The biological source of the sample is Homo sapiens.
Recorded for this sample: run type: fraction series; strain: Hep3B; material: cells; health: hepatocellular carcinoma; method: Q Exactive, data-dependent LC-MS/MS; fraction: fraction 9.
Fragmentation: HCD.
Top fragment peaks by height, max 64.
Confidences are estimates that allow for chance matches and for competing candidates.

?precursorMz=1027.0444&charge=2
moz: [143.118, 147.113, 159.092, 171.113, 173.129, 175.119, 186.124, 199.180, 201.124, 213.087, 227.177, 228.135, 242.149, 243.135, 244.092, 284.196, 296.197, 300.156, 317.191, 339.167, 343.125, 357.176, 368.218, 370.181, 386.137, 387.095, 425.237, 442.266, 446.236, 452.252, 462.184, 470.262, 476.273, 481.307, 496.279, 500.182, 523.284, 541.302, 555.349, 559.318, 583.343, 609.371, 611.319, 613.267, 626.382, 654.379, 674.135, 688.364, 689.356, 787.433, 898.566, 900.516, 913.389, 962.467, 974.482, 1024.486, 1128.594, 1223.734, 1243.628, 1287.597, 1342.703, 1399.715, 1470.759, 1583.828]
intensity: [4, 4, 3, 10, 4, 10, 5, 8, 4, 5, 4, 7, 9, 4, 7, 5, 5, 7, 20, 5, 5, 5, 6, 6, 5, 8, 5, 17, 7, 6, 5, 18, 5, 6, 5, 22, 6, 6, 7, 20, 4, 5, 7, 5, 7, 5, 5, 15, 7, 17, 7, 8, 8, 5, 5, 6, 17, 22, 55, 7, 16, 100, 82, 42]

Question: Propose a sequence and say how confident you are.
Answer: GLEGLLAGVDNNLVELEAAR
Estimated confidence: very likely

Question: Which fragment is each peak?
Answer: 1399.715 y13 | 1470.759 y14 | 1243.628 y11 | 1583.828 y15 | 317.191 y3 | 559.318 y5 | 470.262 b5 | 1128.594 y10 | 787.433 y7 | 442.266 a5 | 1342.703 y12 | 688.364 y6 | 171.113 b2 | 175.119 y1 | 242.149 int LAG | 199.180 int LL-CO | 900.516 y8 | 555.349 a6 | 228.135 int NL | 300.156 b3 | 446.236 y4 | 452.252 b5-H2O | 541.302 y5-H2O | 339.167 b4-H2O | 654.379 b7 | 357.176 b4 | 284.196 int GLL | 583.343 b6 | 143.118 a2 | 243.135 int LE | 227.177 int LL

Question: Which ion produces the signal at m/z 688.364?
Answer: Peak at m/z 688.364, assigned y6: the last 6 residues (ELEAAR), charge 1+.

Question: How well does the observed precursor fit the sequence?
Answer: Theory gives m/z 1027.0498; the error is then -5.3 ppm.

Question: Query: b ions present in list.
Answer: b2, b3, b4, b5, b6 and b7.

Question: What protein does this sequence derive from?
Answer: E3 ubiquitin-protein ligase TRIM56 (TRIM56, Q9BRZ2), residues 215 to 234.